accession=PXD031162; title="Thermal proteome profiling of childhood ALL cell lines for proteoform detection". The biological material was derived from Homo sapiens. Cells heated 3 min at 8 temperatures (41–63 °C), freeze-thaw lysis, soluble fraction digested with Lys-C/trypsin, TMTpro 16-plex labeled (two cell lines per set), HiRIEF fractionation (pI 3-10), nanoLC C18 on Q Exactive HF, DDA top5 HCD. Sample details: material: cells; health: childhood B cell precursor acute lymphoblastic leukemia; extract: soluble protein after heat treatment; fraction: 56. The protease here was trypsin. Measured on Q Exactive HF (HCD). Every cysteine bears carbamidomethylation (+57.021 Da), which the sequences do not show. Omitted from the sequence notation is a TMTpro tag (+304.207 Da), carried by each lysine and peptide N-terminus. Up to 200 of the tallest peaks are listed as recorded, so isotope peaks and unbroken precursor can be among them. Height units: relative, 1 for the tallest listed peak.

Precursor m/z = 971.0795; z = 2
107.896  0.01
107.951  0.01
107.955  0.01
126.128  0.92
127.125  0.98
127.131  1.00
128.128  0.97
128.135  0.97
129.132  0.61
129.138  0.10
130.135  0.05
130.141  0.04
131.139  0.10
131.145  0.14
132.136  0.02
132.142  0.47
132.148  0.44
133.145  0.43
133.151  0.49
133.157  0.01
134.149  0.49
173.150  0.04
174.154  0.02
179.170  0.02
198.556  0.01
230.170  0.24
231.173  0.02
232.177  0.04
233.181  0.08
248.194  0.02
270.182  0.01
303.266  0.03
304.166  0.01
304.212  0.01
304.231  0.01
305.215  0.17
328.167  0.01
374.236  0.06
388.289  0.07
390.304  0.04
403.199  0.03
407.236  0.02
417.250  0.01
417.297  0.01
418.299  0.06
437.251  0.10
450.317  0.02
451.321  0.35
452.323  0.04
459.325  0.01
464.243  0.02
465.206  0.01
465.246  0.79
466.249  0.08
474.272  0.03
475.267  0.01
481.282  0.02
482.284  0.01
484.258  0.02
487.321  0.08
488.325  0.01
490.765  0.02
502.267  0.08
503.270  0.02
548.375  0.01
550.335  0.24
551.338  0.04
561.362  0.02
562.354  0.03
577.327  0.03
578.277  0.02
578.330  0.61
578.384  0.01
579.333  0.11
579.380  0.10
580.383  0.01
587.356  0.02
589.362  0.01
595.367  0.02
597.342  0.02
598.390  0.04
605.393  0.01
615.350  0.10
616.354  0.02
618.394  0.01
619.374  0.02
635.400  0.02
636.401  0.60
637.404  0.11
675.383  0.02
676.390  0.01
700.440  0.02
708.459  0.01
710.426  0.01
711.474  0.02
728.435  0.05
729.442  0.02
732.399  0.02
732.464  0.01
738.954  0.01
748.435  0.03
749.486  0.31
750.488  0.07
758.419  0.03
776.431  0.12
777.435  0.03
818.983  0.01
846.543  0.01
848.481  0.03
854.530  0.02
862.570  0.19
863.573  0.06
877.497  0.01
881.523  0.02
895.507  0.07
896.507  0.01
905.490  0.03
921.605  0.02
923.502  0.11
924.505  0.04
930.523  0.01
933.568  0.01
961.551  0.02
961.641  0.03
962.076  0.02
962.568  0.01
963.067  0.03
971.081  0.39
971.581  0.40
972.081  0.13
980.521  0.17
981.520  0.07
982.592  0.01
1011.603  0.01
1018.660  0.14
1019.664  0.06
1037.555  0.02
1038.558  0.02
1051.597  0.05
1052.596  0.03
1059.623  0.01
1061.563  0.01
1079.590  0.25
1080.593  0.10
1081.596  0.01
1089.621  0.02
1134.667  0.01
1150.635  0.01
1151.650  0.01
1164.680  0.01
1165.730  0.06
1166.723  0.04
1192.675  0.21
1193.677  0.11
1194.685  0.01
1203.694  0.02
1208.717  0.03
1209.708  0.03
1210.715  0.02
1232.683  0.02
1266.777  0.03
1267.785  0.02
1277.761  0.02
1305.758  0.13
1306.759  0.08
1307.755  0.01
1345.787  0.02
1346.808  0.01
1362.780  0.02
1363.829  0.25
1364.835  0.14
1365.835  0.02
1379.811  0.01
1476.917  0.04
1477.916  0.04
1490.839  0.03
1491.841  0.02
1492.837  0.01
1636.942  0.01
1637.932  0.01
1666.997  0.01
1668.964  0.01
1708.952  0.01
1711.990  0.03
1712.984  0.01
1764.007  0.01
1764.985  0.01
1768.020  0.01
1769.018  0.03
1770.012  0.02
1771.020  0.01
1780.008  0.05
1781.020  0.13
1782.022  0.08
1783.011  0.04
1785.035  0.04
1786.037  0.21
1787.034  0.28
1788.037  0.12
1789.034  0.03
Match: CLPTFGVIIGQK (confidence 99%)
PTMs: only the fixed ones
Formula: C77[13C]14H151N17[15N]4O22S
Calculated mass: 1940.1414 Da
Error: +1.6 ppm
Bond coverage: 11 of 11
Termini: one end was not made by the enzyme
Peaks accounted for: y1 451.321 | y2 579.380 | y3 636.401 | y4 749.486 | y5 862.570 | y6 961.641 | y7 1018.660 | y8 1165.730 | y9 1266.777 | y10 1363.829 | y11 1476.917 | y11++ 738.954 | b1 465.246 | b2 578.330 | b3 675.383 | b4 776.431 | b5 923.502 | b6 980.521 | b7 1079.590 | b8 1192.675 | b9 1305.758 | b10 1362.780 | b11 1490.839 | y2-NH3 562.354 | y3-H2O 618.394 | y3-NH3 619.374 | y4-NH3 732.464 | y10-NH3 1346.808 | b4-H2O 758.419 | b5-H2O 905.490 | a1 437.251 | a2 550.335 | a4 748.435 | a5 895.507 | a7 1051.597 | a8 1164.680 | a9 1277.761 | precursor-H2O++ 962.076 | precursor++ 971.081 | int GVI 270.182 | int FGV 304.166 | int PTFG 403.199 | int FGVI 417.250 | int PTFGV 502.267 | int PTFGVI 615.350 | cleaved tag 305.215 | reporter 126.128 | reporter 127.125 | reporter 127.131 | reporter 128.128 | reporter 128.135 | reporter 129.132 | reporter 129.138 | reporter 130.135 | reporter 130.141 | reporter 131.139 | reporter 131.145 | reporter 132.136 | reporter 132.142 | reporter 132.148 | reporter 133.145 | reporter 133.151 | reporter 133.157 | reporter 134.149 | y1 iso1 452.323 | b1 iso1 466.249 | int PTFGV iso1 503.270 | a2 iso1 551.338 | b2 iso1 579.333 | y2 iso1 580.383 | int PTFGVI iso1 616.354 | y3 iso1 637.404 | b3 iso1 676.390 | y4 iso1 750.488 | b4 iso1 777.435 | y5 iso1 863.573 | a5 iso1 896.507 | b5 iso1 924.505 | precursor++ iso1 971.581 | precursor++ iso2 972.081 | b6 iso1 981.520 | y7 iso1 1019.664 | a7 iso1 1052.596 | b7 iso1 1080.593 | b7 iso2 1081.596 | b8 iso1 1193.677 | b8 iso2 1194.685 | y9 iso1 1267.785 | b9 iso1 1306.759 | b9 iso2 1307.755 | y10 iso1 1364.835 | y10 iso2 1365.835 | y11 iso1 1477.916 | b11 iso1 1491.841 | b11 iso2 1492.837